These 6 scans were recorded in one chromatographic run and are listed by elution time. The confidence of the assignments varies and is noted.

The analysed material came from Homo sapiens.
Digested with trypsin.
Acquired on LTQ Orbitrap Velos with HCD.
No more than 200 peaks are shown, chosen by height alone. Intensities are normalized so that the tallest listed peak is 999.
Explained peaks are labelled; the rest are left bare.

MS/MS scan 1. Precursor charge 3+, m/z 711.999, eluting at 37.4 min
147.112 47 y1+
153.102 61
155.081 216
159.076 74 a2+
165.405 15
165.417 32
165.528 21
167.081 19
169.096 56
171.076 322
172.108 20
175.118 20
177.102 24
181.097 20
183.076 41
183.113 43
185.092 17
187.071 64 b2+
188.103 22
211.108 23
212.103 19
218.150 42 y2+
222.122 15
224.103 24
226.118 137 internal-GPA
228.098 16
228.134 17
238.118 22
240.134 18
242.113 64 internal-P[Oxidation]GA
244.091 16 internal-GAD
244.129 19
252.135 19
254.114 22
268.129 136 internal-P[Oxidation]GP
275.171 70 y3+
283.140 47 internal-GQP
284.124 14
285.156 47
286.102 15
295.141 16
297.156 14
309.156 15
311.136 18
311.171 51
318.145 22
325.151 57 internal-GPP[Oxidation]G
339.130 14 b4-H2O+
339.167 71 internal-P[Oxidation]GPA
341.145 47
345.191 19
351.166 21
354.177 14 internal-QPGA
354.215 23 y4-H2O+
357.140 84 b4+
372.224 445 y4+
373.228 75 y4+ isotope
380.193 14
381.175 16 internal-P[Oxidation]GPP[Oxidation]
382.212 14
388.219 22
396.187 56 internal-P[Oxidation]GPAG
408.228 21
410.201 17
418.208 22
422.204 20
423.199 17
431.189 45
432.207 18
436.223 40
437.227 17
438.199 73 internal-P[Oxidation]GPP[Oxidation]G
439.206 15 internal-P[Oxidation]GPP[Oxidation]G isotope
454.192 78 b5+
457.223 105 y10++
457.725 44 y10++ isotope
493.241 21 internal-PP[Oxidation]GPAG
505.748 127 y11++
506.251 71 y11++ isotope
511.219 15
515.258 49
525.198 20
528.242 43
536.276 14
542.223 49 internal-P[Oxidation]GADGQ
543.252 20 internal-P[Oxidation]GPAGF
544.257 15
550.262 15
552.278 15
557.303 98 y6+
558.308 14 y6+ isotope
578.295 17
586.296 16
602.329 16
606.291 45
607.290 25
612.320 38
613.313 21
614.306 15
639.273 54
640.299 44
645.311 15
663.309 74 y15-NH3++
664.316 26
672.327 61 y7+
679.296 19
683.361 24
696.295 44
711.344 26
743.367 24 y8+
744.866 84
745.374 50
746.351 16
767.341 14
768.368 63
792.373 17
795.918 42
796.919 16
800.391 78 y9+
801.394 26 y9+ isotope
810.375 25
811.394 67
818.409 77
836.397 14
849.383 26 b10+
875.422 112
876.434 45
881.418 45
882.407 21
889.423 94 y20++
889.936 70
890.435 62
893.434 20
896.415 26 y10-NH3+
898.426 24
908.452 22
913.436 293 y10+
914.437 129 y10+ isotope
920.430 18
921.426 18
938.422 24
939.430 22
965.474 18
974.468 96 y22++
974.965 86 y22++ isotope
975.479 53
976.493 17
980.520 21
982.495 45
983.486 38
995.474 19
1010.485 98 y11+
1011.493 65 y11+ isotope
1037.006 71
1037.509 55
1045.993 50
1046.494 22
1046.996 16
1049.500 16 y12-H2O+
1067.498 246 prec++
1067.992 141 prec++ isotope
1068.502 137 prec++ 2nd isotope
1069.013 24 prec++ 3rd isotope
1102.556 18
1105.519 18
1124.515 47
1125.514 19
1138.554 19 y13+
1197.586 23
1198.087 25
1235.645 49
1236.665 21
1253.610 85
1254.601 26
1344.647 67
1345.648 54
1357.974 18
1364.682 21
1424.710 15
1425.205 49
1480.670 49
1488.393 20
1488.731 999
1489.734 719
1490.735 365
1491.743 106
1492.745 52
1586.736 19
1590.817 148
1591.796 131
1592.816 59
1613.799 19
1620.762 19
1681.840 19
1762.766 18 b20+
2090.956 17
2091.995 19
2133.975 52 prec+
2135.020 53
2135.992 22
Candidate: GEP[Oxidation]GPP[Oxidation]GPAGFAGPP[Oxidation]GADGQPGAK, probability 0.65
Neutral mass: 2132.975 Da

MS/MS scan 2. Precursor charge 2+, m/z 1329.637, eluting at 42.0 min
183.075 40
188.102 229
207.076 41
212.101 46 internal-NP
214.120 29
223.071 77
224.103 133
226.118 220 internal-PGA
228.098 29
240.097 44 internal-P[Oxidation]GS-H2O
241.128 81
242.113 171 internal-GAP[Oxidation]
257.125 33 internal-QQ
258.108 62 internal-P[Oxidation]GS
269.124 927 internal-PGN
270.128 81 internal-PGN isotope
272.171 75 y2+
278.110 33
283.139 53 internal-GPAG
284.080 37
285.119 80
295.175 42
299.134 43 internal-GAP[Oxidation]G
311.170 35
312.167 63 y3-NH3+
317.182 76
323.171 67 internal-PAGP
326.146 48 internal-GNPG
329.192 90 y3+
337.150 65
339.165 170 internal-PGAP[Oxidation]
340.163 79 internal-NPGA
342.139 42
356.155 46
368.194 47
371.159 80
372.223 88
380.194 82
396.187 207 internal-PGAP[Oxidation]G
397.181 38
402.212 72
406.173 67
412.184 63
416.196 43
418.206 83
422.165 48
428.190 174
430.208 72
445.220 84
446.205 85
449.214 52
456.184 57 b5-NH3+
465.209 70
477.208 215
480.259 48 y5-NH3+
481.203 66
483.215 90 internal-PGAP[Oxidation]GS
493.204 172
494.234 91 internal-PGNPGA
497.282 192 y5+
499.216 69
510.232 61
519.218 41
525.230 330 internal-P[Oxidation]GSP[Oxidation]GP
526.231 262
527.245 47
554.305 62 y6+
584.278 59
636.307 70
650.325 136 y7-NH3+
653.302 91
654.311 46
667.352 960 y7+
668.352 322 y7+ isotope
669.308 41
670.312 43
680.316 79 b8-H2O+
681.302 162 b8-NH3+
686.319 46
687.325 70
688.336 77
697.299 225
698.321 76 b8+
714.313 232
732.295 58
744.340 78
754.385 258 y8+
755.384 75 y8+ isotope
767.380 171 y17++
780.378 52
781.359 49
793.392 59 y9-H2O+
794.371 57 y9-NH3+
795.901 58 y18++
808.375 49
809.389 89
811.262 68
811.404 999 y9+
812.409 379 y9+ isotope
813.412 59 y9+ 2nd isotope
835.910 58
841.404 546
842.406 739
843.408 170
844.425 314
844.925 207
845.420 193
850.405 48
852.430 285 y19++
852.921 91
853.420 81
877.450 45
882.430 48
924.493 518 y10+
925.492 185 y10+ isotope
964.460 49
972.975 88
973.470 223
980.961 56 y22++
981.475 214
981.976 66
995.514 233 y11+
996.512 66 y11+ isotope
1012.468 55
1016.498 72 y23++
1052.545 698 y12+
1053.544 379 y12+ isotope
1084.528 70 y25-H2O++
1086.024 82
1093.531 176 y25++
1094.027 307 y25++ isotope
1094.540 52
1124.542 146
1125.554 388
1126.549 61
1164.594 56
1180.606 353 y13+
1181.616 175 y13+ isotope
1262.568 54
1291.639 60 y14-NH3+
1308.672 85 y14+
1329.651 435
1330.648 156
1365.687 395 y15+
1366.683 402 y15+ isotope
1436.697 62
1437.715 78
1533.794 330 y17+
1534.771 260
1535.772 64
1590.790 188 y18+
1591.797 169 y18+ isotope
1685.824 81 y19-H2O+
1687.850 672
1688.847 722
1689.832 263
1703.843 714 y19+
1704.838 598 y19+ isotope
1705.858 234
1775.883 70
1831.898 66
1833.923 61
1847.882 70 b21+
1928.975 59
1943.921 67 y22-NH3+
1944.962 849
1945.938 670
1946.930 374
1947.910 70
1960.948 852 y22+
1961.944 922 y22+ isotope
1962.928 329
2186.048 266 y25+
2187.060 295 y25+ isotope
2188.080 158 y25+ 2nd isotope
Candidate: GFPGNPGAP[Oxidation]GSP[Oxidation]GPAGQQGAIGSP[Oxidation]GPAGPR, probability 0.65
Neutral mass: 2657.259 Da

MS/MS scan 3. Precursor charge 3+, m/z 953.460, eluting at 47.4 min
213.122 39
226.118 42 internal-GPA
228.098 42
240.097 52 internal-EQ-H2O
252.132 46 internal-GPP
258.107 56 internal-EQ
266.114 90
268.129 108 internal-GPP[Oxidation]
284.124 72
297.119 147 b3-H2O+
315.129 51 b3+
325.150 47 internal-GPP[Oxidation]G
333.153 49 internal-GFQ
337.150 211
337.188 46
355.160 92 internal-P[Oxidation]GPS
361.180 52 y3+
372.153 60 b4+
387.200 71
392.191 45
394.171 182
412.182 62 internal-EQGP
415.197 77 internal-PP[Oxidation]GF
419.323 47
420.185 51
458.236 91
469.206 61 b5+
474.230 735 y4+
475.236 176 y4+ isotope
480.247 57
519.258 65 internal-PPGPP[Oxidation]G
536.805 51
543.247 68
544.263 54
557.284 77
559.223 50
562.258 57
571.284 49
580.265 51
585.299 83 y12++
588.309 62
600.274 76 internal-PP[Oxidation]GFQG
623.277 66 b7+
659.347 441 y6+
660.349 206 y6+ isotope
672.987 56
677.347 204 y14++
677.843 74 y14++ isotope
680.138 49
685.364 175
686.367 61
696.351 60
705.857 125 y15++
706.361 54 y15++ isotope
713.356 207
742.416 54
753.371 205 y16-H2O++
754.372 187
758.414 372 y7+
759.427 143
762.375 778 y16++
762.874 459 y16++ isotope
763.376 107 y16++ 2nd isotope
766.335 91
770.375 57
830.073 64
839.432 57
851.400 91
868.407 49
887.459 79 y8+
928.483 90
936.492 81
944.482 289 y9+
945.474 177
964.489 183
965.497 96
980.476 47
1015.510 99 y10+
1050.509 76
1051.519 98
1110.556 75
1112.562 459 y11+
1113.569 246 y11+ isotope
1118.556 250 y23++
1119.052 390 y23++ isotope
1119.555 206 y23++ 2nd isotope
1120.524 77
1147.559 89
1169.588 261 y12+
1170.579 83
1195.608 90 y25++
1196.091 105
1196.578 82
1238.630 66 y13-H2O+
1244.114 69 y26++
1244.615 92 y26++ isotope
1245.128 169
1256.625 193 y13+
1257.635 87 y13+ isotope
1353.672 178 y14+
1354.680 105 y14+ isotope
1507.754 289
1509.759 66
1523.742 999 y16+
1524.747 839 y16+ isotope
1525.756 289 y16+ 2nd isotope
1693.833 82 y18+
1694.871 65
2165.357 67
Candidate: GEQGPPGPP[Oxidation]GFQGLP[Oxidation]GPSGPAGEVGKP[Oxidation]GER, probability 0.65
Neutral mass: 2857.358 Da

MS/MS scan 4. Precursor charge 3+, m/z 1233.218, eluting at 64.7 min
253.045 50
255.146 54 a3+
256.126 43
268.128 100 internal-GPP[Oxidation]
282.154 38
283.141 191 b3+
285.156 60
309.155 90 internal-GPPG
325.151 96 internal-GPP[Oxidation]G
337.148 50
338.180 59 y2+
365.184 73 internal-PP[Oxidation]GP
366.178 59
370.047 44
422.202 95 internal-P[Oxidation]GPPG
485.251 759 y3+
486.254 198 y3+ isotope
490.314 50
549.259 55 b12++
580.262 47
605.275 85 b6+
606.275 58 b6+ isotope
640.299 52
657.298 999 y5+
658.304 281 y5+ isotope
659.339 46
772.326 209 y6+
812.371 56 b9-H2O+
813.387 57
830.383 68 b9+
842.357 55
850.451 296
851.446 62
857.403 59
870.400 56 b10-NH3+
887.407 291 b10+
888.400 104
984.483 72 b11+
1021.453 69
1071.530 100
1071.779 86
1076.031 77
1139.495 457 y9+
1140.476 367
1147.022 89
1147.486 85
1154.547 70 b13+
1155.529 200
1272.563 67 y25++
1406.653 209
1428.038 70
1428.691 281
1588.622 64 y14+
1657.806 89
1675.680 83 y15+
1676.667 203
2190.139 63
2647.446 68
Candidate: GPQGHQGPAGPP[Oxidation]GPP[Oxidation]GPPGPPGVSGGGYDFGYDGDFYR, probability 0.10 / GPQGHQGPAGPP[Oxidation]GPPGPP[Oxidation]GPPGVSGGGYDFGYDGDFYR, probability 0.10 / GPQGHQGPAGPP[Oxidation]GPPGPPGPP[Oxidation]GVSGGGYDFGYDGDFYR, probability 0.10
Localization is not certain.
Neutral mass: 3696.632 Da

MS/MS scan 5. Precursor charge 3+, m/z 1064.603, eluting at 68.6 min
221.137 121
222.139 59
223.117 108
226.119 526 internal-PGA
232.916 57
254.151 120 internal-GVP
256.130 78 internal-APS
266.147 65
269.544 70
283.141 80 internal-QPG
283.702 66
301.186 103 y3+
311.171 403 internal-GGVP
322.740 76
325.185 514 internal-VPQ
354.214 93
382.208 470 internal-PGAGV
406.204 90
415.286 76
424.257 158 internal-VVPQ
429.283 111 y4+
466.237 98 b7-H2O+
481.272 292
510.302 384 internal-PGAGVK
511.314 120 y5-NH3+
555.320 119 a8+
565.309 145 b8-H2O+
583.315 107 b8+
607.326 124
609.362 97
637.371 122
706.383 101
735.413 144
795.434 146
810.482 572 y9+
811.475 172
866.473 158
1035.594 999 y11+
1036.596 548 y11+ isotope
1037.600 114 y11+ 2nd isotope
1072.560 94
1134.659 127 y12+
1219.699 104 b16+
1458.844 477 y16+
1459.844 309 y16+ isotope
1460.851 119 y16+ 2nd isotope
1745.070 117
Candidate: AGAGLGGVPGVGGLGVSAAPSVPGAVVPQPGAGVKPGK as its M+2 isotope, probability 0.60
Neutral mass: 3190.787 Da (M+2 peak)

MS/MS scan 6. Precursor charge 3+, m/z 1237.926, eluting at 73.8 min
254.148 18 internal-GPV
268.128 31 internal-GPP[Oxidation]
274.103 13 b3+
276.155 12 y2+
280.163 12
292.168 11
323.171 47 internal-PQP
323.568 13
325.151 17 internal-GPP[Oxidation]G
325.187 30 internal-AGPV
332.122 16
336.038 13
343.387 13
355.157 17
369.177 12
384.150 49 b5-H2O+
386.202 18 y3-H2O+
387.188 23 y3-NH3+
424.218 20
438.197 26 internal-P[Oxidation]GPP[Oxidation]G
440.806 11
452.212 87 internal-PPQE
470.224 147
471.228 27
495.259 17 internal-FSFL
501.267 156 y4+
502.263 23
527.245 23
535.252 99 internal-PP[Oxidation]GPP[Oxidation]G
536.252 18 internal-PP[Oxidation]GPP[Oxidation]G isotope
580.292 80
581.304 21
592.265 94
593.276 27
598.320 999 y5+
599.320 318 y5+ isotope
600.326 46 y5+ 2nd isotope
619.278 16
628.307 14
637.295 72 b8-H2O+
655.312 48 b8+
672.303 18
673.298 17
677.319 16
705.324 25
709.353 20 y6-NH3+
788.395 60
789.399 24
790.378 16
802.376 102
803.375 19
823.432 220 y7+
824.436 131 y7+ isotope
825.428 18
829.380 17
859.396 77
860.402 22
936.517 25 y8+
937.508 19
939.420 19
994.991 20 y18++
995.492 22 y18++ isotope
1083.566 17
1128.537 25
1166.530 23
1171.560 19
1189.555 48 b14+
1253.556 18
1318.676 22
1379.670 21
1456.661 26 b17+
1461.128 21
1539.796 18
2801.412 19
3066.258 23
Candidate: TGDAGPVGPP[Oxidation]GPP[Oxidation]GP[Oxidation]PGP[Oxidation]PGPPSAGFDFSFLPQPPQEK, probability 0.10 / TGDAGPVGP[Oxidation]P[Oxidation]GPPGPP[Oxidation]GP[Oxidation]PGPPSAGFDFSFLPQPPQEK, probability 0.10 / TGDAGPVGP[Oxidation]P[Oxidation]GPPGP[Oxidation]PGPP[Oxidation]GPPSAGFDFSFLPQPPQEK, probability 0.10
Localization is not certain.
Neutral mass: 3710.756 Da